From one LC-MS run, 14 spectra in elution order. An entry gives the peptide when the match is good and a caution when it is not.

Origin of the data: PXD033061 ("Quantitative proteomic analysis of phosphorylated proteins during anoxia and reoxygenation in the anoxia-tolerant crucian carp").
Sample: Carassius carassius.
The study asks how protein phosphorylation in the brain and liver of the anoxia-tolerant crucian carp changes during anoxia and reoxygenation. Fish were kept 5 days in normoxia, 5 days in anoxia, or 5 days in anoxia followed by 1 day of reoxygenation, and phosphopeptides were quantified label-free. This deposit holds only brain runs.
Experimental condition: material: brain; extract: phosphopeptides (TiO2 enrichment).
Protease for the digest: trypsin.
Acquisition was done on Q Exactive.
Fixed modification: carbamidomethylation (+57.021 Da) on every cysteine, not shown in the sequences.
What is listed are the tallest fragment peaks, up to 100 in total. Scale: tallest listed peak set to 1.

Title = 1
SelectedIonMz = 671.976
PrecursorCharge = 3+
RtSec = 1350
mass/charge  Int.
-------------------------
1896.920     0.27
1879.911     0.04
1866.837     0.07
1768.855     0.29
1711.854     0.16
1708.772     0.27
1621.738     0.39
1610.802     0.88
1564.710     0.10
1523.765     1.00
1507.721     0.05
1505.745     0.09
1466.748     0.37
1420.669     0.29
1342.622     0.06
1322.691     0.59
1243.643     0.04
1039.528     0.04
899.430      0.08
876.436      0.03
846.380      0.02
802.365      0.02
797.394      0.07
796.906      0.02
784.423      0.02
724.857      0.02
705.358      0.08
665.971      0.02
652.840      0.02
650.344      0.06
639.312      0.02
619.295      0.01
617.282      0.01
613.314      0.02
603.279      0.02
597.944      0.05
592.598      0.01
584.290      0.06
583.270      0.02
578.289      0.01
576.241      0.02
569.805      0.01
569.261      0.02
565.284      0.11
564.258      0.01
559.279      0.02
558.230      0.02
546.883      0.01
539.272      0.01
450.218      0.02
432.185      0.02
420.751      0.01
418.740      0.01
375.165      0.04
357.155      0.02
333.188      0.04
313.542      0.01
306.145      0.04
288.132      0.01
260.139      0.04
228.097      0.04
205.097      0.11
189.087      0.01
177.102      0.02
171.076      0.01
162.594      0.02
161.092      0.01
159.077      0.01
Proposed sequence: FGTSGGSPSVGVTSRHS[+79.9663]TGR
Probability correct: 70%
Also possible: FGTSGGSPSVGVTS[+79.9663]RHSTGR [15%]; FGTSGGSPSVGVT[+79.9663]SRHSTGR [10%]
Identified fragments, assuming the first:
- int GT, 159.077
- int TS-CO, 161.092
- int TS-H2O, 171.076
- a2, 177.102
- int TS, 189.087
- b2, 205.097
- b3-H2O, 288.132
- b3, 306.145
- y3, 333.188
- b4-H2O, 375.165
- b5-H2O, 432.185
- y5-H3PO4, 539.272
- y10^2, 569.261
- y11-H3PO4^2, 569.805
- b7-H2O, 576.241
- precursor-H3PO4^3, 639.312
- precursor-H2O^3, 665.971
- y16-H2O^2, 802.365
- y17-NH3^2, 846.380
- y13-H3PO4, 1322.691
- y13, 1420.669
- y15-H3PO4, 1466.748
- y16-H3PO4, 1523.765
- y15, 1564.710
- y17-H3PO4, 1610.802
- y16, 1621.738
- y17, 1708.772
- y18-H3PO4, 1711.854
- y19-H3PO4, 1768.855
- y19, 1866.837

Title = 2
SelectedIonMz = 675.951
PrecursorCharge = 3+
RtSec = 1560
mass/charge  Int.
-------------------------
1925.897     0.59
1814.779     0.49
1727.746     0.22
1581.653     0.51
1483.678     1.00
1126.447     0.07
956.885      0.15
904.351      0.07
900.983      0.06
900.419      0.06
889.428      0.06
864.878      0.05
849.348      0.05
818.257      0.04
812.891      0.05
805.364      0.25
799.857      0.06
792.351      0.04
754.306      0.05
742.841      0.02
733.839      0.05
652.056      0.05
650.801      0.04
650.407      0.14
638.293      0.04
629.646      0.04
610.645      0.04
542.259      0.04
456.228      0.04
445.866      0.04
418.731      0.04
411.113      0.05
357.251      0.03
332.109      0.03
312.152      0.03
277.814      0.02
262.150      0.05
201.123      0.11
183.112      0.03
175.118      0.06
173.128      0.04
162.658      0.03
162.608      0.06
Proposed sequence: ISEDPSRDGPS[+79.9663]PSTEESR
Probability correct: 90%
Identified fragments:
- a2, 173.128
- y1, 175.118
- b2-H2O, 183.112
- b2, 201.123
- y2, 262.150
- b3-H2O, 312.152
- int SED, 332.109
- y15-H3PO4^2, 799.857
- y7, 805.364
- b8, 900.419
- y16-H2O^2, 904.351
- y17^2, 956.885
- y10, 1126.447
- y14-H3PO4, 1483.678
- y14, 1581.653
- y16-H3PO4, 1727.746
- y17-H3PO4, 1814.779

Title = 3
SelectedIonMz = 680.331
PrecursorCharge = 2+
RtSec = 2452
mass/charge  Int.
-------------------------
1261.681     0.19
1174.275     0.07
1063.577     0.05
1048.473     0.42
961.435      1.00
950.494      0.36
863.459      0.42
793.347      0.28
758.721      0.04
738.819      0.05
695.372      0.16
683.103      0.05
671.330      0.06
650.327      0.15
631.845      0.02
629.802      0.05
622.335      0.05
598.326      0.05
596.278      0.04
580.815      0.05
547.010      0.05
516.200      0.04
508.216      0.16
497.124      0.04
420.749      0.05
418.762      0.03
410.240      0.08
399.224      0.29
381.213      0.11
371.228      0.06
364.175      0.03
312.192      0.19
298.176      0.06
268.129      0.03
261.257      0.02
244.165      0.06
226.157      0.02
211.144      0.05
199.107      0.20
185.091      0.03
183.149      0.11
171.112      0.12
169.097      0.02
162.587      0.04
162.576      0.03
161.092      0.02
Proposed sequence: TPISPAPSTPS[+79.9663]PK
Probability correct: 50%
Also possible: TPLSPAPSTPS[+79.9663]PK [50%]
Identified fragments, assuming the first:
- int PA, 169.097
- a2, 171.112
- int PI-CO, 183.149
- int SP, 185.091
- b2, 199.107
- int PI, 211.144
- y2-H2O, 226.157
- y2, 244.165
- int PIS, 298.176
- b3, 312.192
- a4, 371.228
- b4-H2O, 381.213
- b4, 399.224
- y4-H3PO4, 410.240
- y4, 508.216
- y12-H3PO4^2, 580.815
- y12^2, 629.802
- precursor-H2O^2, 671.330
- y7-H3PO4, 695.372
- y7, 793.347
- y9-H3PO4, 863.459
- y10-H3PO4, 950.494
- y9, 961.435
- y10, 1048.473
- y11-H3PO4, 1063.577

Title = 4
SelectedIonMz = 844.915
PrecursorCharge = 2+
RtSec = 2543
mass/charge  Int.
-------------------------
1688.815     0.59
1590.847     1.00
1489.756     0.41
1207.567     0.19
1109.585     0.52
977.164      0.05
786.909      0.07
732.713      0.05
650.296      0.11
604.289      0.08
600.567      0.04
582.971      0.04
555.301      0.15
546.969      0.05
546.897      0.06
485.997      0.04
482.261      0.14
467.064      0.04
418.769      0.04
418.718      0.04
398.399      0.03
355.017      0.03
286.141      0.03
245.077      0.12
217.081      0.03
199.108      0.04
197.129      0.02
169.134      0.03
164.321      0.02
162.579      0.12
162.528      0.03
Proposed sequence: TPSPVPVVS[+79.9663]PSEREK
Probability correct: 45%
Also possible: TPSPVPVVSPS[+79.9663]EREK [15%]
Identified fragments, assuming the first:
- b2, 199.108
- b3, 286.141
- b5, 482.261
- y10-H3PO4^2, 555.301
- y10^2, 604.289
- y10-H3PO4, 1109.585
- y10, 1207.567
- precursor, 1688.815

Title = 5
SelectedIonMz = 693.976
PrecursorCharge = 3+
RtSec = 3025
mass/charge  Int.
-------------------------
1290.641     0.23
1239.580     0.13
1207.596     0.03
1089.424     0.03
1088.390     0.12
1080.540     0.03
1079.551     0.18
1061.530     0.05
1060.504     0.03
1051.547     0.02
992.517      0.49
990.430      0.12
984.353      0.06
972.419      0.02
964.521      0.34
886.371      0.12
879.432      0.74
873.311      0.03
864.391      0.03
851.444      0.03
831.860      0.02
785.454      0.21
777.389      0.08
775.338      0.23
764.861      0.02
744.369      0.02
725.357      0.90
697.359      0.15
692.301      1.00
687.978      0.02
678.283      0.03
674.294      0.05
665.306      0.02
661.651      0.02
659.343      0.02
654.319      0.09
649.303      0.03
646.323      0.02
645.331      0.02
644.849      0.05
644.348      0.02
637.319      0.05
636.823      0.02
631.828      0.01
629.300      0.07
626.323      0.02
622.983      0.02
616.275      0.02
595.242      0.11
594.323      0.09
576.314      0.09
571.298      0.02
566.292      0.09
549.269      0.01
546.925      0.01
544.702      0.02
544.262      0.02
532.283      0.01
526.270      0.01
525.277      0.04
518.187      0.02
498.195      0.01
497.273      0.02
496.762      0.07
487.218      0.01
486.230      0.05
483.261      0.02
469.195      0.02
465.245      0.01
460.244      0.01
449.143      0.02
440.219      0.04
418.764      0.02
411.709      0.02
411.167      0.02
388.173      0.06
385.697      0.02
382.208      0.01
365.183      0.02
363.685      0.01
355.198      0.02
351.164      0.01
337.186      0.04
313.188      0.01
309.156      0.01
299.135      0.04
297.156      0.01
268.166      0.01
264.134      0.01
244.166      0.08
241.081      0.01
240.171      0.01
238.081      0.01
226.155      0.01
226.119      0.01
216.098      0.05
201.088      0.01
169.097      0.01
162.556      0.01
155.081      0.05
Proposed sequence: AEERPAAPGLSQT[+79.9663]PPSS[+79.9663]PK
Probability correct: 95%
Identified fragments:
- int PG, 155.081
- int PA, 169.097
- b2, 201.088
- int SQ, 216.098
- int APG, 226.119
- y2-H2O, 226.155
- y2, 244.166
- int PGL, 268.166
- int AAPG, 297.156
- y3-H3PO4, 313.188
- int PAAP, 337.186
- int PGLS, 355.198
- y7-H3PO4^2, 388.173
- y3, 411.167
- b8^2, 411.709
- b9^2, 440.219
- int PPSS[+79.9663], 449.143
- b4-NH3, 469.195
- b4, 486.230
- b10^2, 496.762
- y5-H3PO4, 497.273
- y4, 498.195
- y9^2, 544.702
- y6-H3PO4, 594.323
- y5, 595.242
- a6, 626.323
- y12-H3PO4^2, 629.300
- b6, 654.319
- y6-H2O, 674.294
- y12^2, 678.283
- precursor-H2O^3, 687.978
- y6, 692.301
- a7, 697.359
- b7, 725.357
- y7-H3PO4, 775.338
- y7, 873.311
- b9, 879.432
- a10, 964.521
- y8-NH3, 984.353
- y9-H3PO4, 990.430
- b10, 992.517
- a11, 1051.547
- b11-H2O, 1061.530
- b11, 1079.551
- y9, 1088.390
- b12, 1207.596
- b13-H3PO4, 1290.641

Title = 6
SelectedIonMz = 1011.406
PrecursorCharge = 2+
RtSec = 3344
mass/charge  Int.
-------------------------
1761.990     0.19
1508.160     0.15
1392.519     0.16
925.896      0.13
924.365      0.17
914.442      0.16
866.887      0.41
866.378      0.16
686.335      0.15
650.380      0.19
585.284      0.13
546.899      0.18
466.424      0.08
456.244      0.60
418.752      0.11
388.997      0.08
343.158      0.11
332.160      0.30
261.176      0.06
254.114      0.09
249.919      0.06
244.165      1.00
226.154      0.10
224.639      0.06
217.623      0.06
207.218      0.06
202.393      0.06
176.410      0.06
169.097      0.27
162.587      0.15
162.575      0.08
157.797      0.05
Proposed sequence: SSPAYCTS[+79.9663]SSDITEPDPK
Probability correct: 35%
Also possible: SSPAYCTSSS[+79.9663]DITEPDPK [15%]; SSPAYCT[+79.9663]SSSDITEPDPK [15%]; SSPAYCTSS[+79.9663]SDITEPDPK [15%]
Identified fragments, assuming the first:
- int PA, 169.097
- y2-H2O, 226.154
- y2, 244.165
- b3-H2O, 254.114
- int PAY, 332.160
- b4, 343.158
- y4, 456.244
- y5, 585.284
- y6, 686.335
- y8, 914.442
- y16^2, 924.365

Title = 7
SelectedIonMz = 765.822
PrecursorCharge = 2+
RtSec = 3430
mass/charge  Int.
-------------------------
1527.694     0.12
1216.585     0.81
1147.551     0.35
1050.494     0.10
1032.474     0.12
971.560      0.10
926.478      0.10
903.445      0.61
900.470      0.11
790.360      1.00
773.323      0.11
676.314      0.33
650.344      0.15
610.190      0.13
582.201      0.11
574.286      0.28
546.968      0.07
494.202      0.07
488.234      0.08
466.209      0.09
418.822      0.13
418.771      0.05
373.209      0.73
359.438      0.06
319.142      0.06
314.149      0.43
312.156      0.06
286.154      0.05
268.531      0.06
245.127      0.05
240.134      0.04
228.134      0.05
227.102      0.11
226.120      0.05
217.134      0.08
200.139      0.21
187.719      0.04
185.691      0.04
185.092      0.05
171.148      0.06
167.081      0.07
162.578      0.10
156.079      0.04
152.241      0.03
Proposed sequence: ESS[+79.9663]PFINSTDPEK
Probability correct: 50%
Also possible: ES[+79.9663]SPFINSTDPEK [45%]
Identified fragments, assuming the first:
- int IN-CO, 200.139
- int PF-CO, 217.134
- int PE, 227.102
- int IN, 228.134
- int PF, 245.127
- y3, 373.209
- y4, 488.234
- y10^2, 574.286
- b5-H2O, 610.190
- y6, 676.314
- y7-NH3, 773.323
- y7, 790.360
- y8, 903.445
- y10, 1147.551
- y11-H3PO4, 1216.585

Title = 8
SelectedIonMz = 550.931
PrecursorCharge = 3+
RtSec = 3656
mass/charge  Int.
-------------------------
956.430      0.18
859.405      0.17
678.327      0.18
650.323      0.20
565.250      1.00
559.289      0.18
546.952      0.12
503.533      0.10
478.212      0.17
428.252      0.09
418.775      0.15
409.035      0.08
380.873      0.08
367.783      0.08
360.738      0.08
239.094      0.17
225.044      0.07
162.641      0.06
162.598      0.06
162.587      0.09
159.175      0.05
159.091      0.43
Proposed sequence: KLGEMWNNLSDSEK
Probability correct: 90%
Identified fragments:
- Imm-W, 159.091
- b4, 428.252
- y4, 478.212
- b5, 559.289
- y5, 565.250
- y6, 678.327
- b7, 859.405
- b8-NH3, 956.430

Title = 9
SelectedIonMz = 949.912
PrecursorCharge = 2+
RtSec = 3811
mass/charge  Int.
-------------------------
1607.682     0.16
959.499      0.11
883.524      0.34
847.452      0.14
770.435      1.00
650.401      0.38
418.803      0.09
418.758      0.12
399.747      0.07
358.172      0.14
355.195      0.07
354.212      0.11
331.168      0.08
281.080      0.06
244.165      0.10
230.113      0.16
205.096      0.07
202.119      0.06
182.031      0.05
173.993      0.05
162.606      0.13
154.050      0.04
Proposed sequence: TQQSS[+79.9663]CEDLPSTIQPK
Probability correct: 50%
Also possible: TQQS[+79.9663]SCEDLPSTIQPK [35%]
Identified fragments, assuming the first:
- a2, 202.119
- b2, 230.113
- y2, 244.165
- y3-H2O, 354.212
- y3-NH3, 355.195
- b3, 358.172
- y7, 770.435
- y8, 883.524

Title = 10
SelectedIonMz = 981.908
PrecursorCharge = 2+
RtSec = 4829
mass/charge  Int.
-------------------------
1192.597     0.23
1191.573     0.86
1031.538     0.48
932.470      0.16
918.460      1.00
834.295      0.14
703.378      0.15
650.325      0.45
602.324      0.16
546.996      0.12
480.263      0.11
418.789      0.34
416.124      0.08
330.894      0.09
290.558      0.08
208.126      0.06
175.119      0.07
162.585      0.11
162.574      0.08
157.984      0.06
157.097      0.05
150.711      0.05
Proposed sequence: SDSDS[+79.9663]SLCISQTGEQLR
Probability correct: 30%
Also possible: S[+79.9663]DSDSSLCISQTGEQLR [25%]; SDS[+79.9663]DSSLCISQTGEQLR [20%]; SDSDSS[+79.9663]LCISQTGEQLR [15%]
Identified fragments, assuming the first:
- y1, 175.119
- y5, 602.324
- y6, 703.378
- b8-H3PO4, 834.295
- y8, 918.460
- y9, 1031.538
- y10, 1191.573

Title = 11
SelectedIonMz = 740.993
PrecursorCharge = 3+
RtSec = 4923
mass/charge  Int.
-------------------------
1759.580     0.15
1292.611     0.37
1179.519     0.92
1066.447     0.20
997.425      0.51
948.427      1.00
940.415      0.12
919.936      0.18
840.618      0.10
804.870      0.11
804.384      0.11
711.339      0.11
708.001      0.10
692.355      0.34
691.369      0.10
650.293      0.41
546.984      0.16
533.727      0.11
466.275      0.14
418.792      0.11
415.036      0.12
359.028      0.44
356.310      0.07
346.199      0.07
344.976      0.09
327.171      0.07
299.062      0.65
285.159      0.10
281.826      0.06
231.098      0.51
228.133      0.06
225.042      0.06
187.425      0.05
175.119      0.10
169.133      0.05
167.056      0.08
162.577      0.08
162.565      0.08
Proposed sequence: GGLGGSSSDILLS[+79.9663]GDDEDYKR
Probability correct: 99%
Identified fragments:
- y1, 175.119
- b3, 228.133
- b4, 285.159
- y3, 466.275
- y9-H3PO4^2, 533.727
- y14-H3PO4^2, 804.384
- y17-H3PO4^2, 919.936
- y7, 940.415
- y18-H3PO4^2, 948.427
- y8, 997.425
- y9-H3PO4, 1066.447
- y10-H3PO4, 1179.519
- y11-H3PO4, 1292.611

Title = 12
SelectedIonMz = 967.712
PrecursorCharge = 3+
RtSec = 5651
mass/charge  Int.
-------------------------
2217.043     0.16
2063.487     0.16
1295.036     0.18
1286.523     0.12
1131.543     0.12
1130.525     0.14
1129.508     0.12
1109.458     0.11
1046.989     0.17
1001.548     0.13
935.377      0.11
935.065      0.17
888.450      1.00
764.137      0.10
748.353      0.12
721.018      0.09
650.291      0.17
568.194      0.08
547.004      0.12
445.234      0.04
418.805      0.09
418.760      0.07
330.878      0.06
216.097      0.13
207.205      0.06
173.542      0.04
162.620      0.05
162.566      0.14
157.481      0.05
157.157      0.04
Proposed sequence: SQDS[+79.9663]GEDGCQFDSDYELPSHTTAFK
Probability correct: 55%
Identified fragments:
- b2, 216.097
- y13^2, 748.353
- y8, 888.450
- precursor-H3PO4^3, 935.065
- y9, 1001.548
- y19^2, 1109.458

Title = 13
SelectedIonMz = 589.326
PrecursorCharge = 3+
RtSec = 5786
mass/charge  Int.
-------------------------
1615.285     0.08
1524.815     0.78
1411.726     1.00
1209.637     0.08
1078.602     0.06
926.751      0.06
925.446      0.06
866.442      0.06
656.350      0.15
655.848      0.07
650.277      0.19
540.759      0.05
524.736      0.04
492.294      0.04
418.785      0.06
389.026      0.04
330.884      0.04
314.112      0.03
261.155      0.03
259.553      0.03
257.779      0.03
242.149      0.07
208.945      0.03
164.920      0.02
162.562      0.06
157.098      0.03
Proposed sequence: GAILTTMLVTRNFSGGK
Probability correct: 90%
Identified fragments:
- b3, 242.149
- y3, 261.155
- y12^2, 655.848
- y8, 866.442
- y10, 1078.602
- y11, 1209.637
- y13, 1411.726
- y14, 1524.815

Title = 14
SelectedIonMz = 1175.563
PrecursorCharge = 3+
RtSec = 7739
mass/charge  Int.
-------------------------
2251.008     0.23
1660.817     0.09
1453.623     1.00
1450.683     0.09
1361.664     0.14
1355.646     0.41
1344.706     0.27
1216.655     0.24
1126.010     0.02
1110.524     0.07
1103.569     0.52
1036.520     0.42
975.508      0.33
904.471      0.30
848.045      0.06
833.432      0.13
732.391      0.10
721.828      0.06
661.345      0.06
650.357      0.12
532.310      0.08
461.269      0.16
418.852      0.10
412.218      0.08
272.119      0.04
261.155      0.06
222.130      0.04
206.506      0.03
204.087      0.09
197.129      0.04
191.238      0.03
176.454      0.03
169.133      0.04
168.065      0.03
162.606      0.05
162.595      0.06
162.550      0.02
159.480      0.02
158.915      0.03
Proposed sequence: IQS[+79.9663]DVTHSAMFGVPVSQSTQQLQAATAEASLNK
Probability correct: 40%
Also possible: IQSDVTHS[+79.9663]AMFGVPVSQSTQQLQAATAEASLNK [30%]; IQSDVT[+79.9663]HSAMFGVPVSQSTQQLQAATAEASLNK [15%]
Identified fragments, assuming the first:
- int VP-CO, 169.133
- int VP, 197.129
- y4-H2O^2, 222.130
- y2, 261.155
- int PVSQ, 412.218
- y4, 461.269
- y5, 532.310
- y6, 661.345
- y7, 732.391
- y8, 833.432
- y9, 904.471
- y10, 975.508
- y20^2, 1036.520
- y11, 1103.569
- y12, 1216.655
- y13, 1344.706
- b13-H3PO4, 1355.646
- b13, 1453.623
- y16, 1660.817